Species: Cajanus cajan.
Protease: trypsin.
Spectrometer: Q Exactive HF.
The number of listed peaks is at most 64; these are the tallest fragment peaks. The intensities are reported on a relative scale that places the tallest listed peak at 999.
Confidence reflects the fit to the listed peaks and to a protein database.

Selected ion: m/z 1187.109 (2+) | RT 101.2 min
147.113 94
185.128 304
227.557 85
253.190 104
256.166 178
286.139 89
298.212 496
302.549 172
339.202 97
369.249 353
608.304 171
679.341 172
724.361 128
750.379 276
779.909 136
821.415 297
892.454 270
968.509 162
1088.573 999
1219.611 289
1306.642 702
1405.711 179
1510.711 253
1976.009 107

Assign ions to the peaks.
y1 at 147.113; b2 at 185.128; int ALA at 256.166; int LGD at 286.139; b3 at 298.212; int PVAA at 339.202; b4 at 369.249; y5 at 608.304; y6 at 679.341; y7 at 750.379; y8 at 821.415; y9 at 892.454; b10 at 968.509; y11 at 1088.573; y12 at 1219.611; y13 at 1306.642; y14 at 1405.711

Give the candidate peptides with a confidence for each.
1. LALALGDENAVSMPVAAAANEAFK: 99%

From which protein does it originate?
Oxidoreductase GLYR1 (KK1_003926, A0A151SSC9), residues 241 to 264.

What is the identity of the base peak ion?
The peak at m/z 1088.573 belongs to y11, i.e. the last 11 residues (PVAAAANEAFK), charge 1+.